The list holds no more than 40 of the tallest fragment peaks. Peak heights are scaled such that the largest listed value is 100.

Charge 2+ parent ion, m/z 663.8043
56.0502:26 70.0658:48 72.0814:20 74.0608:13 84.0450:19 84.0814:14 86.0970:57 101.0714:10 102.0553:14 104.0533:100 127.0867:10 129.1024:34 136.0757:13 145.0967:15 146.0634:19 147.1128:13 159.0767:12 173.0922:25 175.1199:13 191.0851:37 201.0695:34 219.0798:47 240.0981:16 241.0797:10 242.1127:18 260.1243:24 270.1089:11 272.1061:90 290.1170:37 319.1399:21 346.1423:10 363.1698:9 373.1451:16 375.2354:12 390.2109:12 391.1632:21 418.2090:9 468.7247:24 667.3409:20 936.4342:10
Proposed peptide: MSATPGDYELSR
How sure: very strong
Runners-up: none
Modified residues: none
Formula: C55H87N15O21S
Share of listed intensity explained: 75%
Backbone bonds with an ion: 6 of 11
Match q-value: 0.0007
Protein's organism: Fructobacillus tropaeoli
Termini: one end was not made by the enzyme
Interpreted peaks:
175.1199 y1
375.2354 y3
667.3409 y5
936.4342 y8
468.7247 y8++
219.0798 b2
290.1170 b3
391.1632 b4
201.0695 b2-H2O
272.1061 b3-H2O
191.0851 a2
363.1698 a4
145.0967 internal AT-CO
159.0767 internal SA
173.0922 internal AT
242.1127 internal SAT-H2O
260.1243 internal SAT
270.1089 internal PGD
70.0658 imm(P)
74.0608 imm(T)
84.0450 imm(E-H2O)
86.0970 imm(L/I)
102.0553 imm(E)
104.0533 imm(M)
136.0757 imm(Y)

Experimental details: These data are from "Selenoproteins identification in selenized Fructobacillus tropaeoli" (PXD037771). The sample comes from Fructobacillus tropaeoli. Conditions of this sample: strain: CRL 2034; material: cell-free extract; medium: MRSf; time: 24 h growth; extract: size-exclusion chromatography selenium peak fraction, trypsin digest. The protein sample was treated with trypsin for digestion. Which instrument and fragmentation? Q Exactive HF and HCD.